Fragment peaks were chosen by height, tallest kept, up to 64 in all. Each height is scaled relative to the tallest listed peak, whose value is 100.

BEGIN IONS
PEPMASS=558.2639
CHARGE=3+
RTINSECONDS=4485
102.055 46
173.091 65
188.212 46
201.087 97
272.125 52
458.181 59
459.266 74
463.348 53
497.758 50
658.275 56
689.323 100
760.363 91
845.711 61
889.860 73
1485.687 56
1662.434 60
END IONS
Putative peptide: AEAAIDAAAEADDAAAAR
Confidence in the match: high
Modifications: none; Mass error: -0.1 ppm; Bond coverage: 5 of 17; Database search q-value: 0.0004; Neutral mass: 1671.770 Da
Peak annotations:
  102.055 imm E
  173.091 a2
  201.087 b2
  272.125 b3
  459.266 y5
  689.323 y7
  760.363 y8

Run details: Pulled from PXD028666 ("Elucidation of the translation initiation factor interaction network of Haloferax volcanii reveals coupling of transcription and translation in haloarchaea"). Sample species: Haloferax volcanii. The sample: material: cytoplasmic extract, nickel affinity eluate; extract: His6-tag co-affinity isolation, tryptic digest. Proteins were cut into peptides with trypsin. The peptide ions were fragmented by HCD; the mass spectrometer was LTQ Orbitrap Velos.